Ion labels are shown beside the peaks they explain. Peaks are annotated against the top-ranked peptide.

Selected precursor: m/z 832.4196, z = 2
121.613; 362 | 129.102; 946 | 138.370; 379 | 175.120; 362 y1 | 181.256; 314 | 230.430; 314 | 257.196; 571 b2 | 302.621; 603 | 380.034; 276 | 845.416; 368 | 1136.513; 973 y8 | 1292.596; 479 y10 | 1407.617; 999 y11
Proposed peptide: KKDGVYQFYSLC[Carbamidomethyl]R - high, 90%
Modified residues: carbamidomethylation on C12 | Chemical formula: C75H114N20O21S | Bonds covered: 4 of 12 | Protein match: Nephrocystin 3-like N-terminal domain-containing protein (ASPBRDRAFT_162737, A0A1L9U5M6) | Protein positions: 1649-1661 | Taxon: Aspergillus brasiliensis | Precursor neutral mass: 1662.825 Da | Order taken from the database: G4-V5, Y6-C12

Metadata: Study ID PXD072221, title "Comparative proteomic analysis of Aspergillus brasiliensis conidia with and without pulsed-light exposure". The sample analysed here came from Aspergillus brasiliensis CBS 101740. Proteins briefly migrated in SDS-PAGE, excised as a single band, cysteines alkylated, trypsin digested; label-free LC-MS/MS on a Q Exactive HF. Recorded for this sample: strain: CBS 101740; material: conidia; treatment: pulsed light; dose: 1.24 J/cm2. Proteins were digested with trypsin. The mass spectrometer was Q Exactive HF.